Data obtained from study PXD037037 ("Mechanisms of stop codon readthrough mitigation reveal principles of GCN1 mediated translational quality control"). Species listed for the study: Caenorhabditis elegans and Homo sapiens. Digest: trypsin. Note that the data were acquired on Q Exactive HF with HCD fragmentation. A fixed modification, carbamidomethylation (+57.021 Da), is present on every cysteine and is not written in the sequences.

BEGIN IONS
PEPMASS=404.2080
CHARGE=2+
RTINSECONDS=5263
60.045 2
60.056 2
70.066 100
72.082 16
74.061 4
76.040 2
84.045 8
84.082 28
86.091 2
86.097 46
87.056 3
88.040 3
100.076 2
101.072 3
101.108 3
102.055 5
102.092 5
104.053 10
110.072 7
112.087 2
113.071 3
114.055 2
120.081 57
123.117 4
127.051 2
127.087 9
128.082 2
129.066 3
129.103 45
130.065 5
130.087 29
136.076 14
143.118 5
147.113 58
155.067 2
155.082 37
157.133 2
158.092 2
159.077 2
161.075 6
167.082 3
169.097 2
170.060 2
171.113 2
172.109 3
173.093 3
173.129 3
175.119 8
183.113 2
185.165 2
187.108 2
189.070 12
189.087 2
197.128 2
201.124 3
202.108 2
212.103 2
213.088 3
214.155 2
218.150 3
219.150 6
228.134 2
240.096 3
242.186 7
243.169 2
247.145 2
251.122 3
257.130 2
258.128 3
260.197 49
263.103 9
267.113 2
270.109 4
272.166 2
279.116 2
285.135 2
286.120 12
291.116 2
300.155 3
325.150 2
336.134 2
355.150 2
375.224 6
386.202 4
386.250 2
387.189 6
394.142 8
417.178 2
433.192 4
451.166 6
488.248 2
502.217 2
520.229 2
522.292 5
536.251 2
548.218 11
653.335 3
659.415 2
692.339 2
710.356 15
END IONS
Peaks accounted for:
147.11  y1
260.20  y2
375.22  y3
522.29  y4
653.34  y5
710.36  y6
155.08  b2
286.12  b3
433.19  b4
548.22  b5
129.10  y1-H2O
130.09  y1-NH3
242.19  y2-H2O
243.17  y2-NH3
692.34  y6-H2O
127.09  a2
258.13  a3
161.08  int(GM-CO)
189.07  int(GM)
251.12  int(MF-CO)
263.10  int(FD)
279.12  int(MF)
394.14  int(MFD)
451.17  int(GMFD)
70.07  imm(P)
84.08  imm(K-NH3)
86.10  imm(L/I)
88.04  imm(D)
101.11  imm(K)
104.05  imm(M)
120.08  imm(F)
Peptide call: PGMFDLK
Match probability: 99%
PTMs: none | Formula: C37H58N8O10S | Calculated monoisotopic mass: 806.3997 Da | Error: +2.2 ppm | Matched intensity: 73% | Backbone bonds with an ion: 6 of 6 | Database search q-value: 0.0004 | Residues the ladder does not order: none